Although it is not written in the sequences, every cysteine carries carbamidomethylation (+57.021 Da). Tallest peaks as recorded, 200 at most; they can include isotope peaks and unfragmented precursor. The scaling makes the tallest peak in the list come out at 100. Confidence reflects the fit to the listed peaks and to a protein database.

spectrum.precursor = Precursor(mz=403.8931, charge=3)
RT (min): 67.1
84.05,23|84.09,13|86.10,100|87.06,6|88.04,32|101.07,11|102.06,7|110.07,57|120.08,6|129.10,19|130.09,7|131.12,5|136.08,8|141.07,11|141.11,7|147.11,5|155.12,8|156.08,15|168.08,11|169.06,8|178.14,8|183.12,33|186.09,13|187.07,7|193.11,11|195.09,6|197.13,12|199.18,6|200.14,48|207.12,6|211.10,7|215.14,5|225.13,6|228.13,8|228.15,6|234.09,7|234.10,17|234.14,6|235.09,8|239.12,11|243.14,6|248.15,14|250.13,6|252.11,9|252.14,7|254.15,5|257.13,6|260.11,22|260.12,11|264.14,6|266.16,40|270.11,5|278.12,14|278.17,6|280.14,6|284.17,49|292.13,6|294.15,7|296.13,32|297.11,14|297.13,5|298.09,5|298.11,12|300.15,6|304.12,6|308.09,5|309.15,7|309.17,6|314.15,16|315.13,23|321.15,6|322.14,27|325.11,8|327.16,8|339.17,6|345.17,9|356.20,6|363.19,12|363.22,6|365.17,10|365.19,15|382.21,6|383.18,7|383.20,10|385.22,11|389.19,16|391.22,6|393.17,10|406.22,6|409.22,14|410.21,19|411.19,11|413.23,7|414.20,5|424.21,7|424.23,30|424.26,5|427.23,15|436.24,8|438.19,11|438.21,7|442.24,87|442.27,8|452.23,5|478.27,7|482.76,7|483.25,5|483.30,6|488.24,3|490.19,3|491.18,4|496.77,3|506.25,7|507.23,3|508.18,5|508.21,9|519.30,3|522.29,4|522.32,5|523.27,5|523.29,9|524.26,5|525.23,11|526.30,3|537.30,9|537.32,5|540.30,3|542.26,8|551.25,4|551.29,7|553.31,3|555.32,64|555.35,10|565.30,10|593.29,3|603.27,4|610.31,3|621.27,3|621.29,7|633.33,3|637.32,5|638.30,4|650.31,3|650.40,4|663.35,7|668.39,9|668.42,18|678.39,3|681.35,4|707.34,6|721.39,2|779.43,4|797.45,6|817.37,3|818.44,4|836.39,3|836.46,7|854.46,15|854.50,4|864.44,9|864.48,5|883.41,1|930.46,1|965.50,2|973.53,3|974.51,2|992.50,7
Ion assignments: 130.09 (y1-NH3); 147.11 (y1); 193.11 (y3^2); 200.14 (a2); 228.13 (b2); 278.12 (int(GTH-H2O)); 278.17 (y5^2); 284.17 (y2); 296.13 (int(GTH)); 300.15 (int(GEI)); 315.13 (int(QGE)); 339.17 (b3-NH3); 385.22 (y3); 409.22 (int(IGTH)); 424.23 (y4-H2O); 442.24 (y4); 482.76 (y9-H2O^2); 483.25 (y9-NH3^2); 523.27 (b10-H2O^2); 525.23 (b5-NH3); 537.32 (y5-H2O); 542.26 (b5); 555.32 (y5); 637.32 (b6-H2O); 638.30 (b6-NH3); 650.40 (y6-H2O); 668.42 (y6); 779.43 (y7-H2O); 797.45 (y7); 836.46 (y8-H2O); 854.46 (y8); 965.50 (y9-NH3)
Possible sequences:
  NLQGEIIGTHK [99%]
Mods: none; Formula: C52H88N16O17; Calculated monoisotopic mass: 1208.6513 Da; Intensity explained: 30%; Bonds covered: 9 of 10; Taxon: Helicobacter pylori; Order taken from the database: N1-L2

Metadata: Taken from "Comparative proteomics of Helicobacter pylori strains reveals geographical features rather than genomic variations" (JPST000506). Sample conditions: organism: Helicobacter pylori. The digesting enzyme was trypsin.